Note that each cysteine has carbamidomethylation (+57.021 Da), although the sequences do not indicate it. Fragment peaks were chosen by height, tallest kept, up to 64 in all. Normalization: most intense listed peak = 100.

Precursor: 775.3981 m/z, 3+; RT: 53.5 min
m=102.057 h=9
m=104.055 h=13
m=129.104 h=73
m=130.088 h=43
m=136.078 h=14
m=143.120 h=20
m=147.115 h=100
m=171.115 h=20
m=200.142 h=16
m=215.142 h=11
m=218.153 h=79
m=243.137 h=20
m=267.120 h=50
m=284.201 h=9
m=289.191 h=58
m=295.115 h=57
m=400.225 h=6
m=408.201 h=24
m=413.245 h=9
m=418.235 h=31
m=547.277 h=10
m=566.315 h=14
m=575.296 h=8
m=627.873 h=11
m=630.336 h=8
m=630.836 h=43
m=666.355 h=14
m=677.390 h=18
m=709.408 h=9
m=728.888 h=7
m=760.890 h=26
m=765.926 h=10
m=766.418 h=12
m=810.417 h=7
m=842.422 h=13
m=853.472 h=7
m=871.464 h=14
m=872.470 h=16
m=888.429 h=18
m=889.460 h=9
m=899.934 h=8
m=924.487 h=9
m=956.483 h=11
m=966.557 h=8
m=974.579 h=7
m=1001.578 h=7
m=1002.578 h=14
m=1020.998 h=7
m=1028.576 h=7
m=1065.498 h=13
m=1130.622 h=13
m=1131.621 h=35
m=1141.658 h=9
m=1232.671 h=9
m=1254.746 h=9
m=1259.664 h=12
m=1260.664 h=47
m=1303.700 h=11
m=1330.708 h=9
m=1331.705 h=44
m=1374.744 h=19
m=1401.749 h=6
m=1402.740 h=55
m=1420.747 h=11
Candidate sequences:
  AVIELDYPFIM[Oxidation]KPTDSQGQR | 90%
Modifications: oxidation on M11; Molecular formula: C103H162N26O33S; Theoretical neutral mass: 2323.1518 Da; Mass error: +8.9 ppm; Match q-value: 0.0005; Protein: Carbamoyl-phosphate synthase small subunit (CKN69_01940, A0A5F0MX12); Organism: Carnobacterium divergens
Fragment assignments: 102.057 immonium E, 104.055 immonium M, 136.078 immonium Y, 143.120 a2, 171.115 b2, 284.201 b3, 413.245 b4, 575.296 y5, 728.888 y13-64(2+), 760.890 y13(2+), 842.422 y14(2+), 888.429 y8, 899.934 y15(2+), 956.483 y16(2+), 1020.998 y17(2+)

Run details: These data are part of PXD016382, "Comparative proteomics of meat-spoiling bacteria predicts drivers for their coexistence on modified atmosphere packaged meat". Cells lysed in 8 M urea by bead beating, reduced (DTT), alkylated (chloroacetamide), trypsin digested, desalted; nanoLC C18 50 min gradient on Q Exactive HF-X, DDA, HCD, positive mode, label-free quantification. Sample details: material: bacterial cells; medium: meat simulation medium; time: exponential growth phase. Digest: trypsin. Note that the data were acquired on Q Exactive HF-X with HCD fragmentation.